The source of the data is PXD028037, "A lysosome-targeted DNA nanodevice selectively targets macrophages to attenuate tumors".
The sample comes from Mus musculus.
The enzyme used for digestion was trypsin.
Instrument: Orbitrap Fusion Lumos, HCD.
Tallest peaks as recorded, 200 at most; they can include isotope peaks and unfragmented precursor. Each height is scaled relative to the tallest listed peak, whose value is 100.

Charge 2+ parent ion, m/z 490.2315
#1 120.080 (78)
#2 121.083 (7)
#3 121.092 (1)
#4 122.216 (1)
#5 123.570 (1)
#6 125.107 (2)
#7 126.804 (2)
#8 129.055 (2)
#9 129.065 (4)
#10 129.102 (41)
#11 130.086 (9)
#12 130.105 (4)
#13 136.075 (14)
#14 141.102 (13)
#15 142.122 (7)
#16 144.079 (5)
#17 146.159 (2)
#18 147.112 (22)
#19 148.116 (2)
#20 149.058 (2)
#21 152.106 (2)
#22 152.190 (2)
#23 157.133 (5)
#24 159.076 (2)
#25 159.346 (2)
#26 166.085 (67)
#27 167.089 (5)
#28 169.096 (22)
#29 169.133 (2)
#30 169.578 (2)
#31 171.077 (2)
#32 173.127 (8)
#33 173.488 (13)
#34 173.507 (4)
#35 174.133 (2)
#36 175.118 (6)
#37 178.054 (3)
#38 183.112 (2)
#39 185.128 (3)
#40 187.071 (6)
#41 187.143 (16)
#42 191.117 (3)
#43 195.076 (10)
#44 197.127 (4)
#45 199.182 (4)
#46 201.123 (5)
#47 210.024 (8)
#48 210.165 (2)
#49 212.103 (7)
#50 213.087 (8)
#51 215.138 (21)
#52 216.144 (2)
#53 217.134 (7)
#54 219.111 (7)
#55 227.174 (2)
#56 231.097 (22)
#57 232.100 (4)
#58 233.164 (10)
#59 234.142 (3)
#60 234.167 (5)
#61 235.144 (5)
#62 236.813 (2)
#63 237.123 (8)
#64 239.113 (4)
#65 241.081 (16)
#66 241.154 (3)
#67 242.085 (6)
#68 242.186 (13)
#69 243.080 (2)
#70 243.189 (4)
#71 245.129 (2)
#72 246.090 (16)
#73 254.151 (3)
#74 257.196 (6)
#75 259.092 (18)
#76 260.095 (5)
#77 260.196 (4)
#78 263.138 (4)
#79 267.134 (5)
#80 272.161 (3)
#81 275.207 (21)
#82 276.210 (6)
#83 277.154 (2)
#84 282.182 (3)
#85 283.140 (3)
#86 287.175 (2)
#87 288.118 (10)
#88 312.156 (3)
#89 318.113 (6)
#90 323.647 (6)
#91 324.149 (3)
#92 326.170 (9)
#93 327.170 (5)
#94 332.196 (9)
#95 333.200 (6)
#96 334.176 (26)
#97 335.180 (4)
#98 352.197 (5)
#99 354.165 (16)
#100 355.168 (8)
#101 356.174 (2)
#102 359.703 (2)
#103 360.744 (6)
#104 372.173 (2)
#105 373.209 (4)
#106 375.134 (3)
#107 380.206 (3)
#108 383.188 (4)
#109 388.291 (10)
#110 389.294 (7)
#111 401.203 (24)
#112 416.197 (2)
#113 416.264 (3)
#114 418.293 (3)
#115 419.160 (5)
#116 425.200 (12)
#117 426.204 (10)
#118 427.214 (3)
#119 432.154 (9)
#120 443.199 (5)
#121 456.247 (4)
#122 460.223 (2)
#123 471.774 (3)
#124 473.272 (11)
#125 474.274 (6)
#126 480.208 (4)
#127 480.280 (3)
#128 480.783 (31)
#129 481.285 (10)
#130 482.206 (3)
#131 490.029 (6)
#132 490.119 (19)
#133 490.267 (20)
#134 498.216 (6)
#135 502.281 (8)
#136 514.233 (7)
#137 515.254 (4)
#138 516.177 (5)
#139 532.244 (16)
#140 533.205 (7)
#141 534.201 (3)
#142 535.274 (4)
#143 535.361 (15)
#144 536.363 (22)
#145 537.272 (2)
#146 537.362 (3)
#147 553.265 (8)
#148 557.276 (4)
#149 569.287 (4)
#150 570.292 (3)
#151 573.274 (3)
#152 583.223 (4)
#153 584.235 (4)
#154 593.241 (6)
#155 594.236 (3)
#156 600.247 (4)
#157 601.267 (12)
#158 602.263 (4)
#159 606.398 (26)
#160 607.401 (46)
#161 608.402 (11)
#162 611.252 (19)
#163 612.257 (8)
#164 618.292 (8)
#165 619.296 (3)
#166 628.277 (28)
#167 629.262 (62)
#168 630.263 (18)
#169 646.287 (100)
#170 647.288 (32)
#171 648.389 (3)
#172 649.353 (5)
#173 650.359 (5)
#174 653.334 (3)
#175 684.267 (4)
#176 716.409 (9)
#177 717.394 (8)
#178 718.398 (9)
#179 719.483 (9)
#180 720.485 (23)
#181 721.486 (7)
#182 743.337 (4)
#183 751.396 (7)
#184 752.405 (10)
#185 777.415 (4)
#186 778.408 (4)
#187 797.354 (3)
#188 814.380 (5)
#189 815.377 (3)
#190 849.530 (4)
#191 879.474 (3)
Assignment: LTGEMNPAF
Probability correct: 0.99
Formula: C43H66N10O14S
Monoisotopic mass: 978.4481 Da
From protein: Antiviral innate immune response effector IFIT1 (Ifit1, Q64282)
Residues: 455-463
Protein's organism: Mus musculus
Order not shown by the fragments: L1-T2
Fragment matches: y1 = 166.085, y2 = 237.123, y3 = 334.176, b2 = 215.138, b3 = 272.161, b4 = 401.203, b5 = 532.244, b6 = 646.287, b7 = 743.337, b8 = 814.380, y2-H2O = 219.111, b2-H2O = 197.127, b3-H2O = 254.151, b4-H2O = 383.188, b5-H2O = 514.233, b6-H2O = 628.277, b6-NH3 = 629.262, b8-NH3 = 797.354, a2 = 187.143, a4 = 373.209, a6 = 618.292, int. NPA = 283.140, int. TGE = 288.118, int. GEM = 318.113, int. EMN = 375.134, int. TGEM = 419.160, int. GEMN = 432.154, Imm-F = 120.080, Imm-F iso1 = 121.083, y1 iso1 = 167.089, b2 iso1 = 216.144, y3 iso1 = 335.180, a6 iso1 = 619.296, b6-NH3 iso1 = 630.263, b6 iso1 = 647.288, b8 iso1 = 815.377
Probably mixed in: EELAFLKK, charge 2, m/z 489.29; its peaks: y1 = 147.112, b2 = 259.092, y2 = 275.207, b3 = 372.173, y3 = 388.291, y4 = 535.361, y5 = 606.398, y6 = 719.483